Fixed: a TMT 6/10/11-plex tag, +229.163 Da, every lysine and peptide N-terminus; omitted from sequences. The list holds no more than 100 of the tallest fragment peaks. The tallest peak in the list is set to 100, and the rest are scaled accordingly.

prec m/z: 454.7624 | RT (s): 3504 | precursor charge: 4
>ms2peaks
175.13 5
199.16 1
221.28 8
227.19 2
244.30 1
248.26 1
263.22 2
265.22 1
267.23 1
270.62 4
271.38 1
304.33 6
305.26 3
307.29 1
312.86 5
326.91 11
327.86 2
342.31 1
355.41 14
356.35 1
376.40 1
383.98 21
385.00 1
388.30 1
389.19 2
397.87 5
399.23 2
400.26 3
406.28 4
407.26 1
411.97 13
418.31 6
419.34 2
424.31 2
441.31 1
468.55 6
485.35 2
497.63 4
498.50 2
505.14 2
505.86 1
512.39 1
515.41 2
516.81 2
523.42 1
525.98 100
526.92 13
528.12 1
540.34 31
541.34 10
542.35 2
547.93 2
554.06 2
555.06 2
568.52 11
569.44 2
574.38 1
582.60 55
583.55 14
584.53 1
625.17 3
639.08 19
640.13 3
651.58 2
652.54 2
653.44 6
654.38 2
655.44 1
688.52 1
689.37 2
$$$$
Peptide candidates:
* TSPHGILDILVHER, near certain
Modified residues: only the fixed ones
Molecular formula: C78[13C]4H135N22[15N]O23
Share of listed intensity explained: 70%
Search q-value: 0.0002
Source protein: Protein ELYS (AHCTF1, Q8WYP5)
Protein positions: 440-453
Species: Homo sapiens
Fragment annotation: y1 175.13, y3(2+) 221.28, y2 304.33, b4(2+) 326.91, b5(2+) 355.41, y6(2+) 383.98, b2-H2O 400.26, b6(2+) 411.97, b2 418.31, b2 13C 419.34, b8(2+) 525.98, y4 540.34, y4 13C 541.34, b9(2+) 582.60, b10(2+) 639.08, y11(2+) 651.58, y5 653.44, y5 13C 654.38

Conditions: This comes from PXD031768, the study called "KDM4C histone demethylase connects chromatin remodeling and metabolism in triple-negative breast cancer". Source organism: Homo sapiens. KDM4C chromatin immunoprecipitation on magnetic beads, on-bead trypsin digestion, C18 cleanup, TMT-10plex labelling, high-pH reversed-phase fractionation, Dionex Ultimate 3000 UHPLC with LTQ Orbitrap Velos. The sample: extract: KDM4C chromatin immunoprecipitation (RIME). Peptides were generated by digestion with trypsin. Instrument: LTQ Orbitrap Velos; fragmentation: CID. Fragment tolerance: 0.5 m/z.